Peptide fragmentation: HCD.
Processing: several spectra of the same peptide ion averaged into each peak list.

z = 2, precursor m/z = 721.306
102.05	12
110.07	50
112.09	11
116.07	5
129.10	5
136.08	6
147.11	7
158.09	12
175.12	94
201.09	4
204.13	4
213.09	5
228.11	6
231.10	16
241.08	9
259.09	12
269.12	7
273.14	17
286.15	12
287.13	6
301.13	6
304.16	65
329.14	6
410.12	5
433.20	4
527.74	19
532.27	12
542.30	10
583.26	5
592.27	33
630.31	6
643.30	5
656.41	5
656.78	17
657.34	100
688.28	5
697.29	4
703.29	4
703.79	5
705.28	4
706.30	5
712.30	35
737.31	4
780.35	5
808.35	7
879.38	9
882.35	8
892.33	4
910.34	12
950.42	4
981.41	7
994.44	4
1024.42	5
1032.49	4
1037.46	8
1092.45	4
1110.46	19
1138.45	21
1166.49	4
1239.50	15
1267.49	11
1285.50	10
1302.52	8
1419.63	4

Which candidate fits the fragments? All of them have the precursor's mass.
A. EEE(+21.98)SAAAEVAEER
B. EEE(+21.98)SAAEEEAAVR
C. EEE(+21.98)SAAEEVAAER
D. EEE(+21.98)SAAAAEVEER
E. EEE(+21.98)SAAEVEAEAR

D (EEE(+21.98)SAAAAEVEER). Matched fragment ions of the b and y series: 10 for A, 7 for B, 9 for C, 12 for D and 7 for E.

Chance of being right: 99%
Annotation:
| m/z | ion |
|---|---|
| 102.05 | a1 |
| 112.09 | immonium R-17 |
| 158.09 | y1-17 |
| 175.12 | y1 |
| 201.09 | int AE |
| 231.10 | a2 |
| 241.08 | b2-18 |
| 259.09 | b2 |
| 286.15 | y2-18 |
| 287.13 | y2-17 |
| 304.16 | y2 |
| 410.12 | b3 |
| 433.20 | y3 |
| 532.27 | y4 |
| 583.26 | y11-18^2 |
| 592.27 | y11^2 |
| 643.30 | y5-18 |
| 656.78 | y12^2 |
| 712.30 | precursor-18^2 |
| 882.35 | a9 |
| 892.33 | b9-18 |
| 910.34 | b9 |
| 1032.49 | y10 |
| 1110.46 | a11 |
| 1138.45 | b11 |
| 1166.49 | y11-17 |
| 1239.50 | a12 |
| 1267.49 | b12 |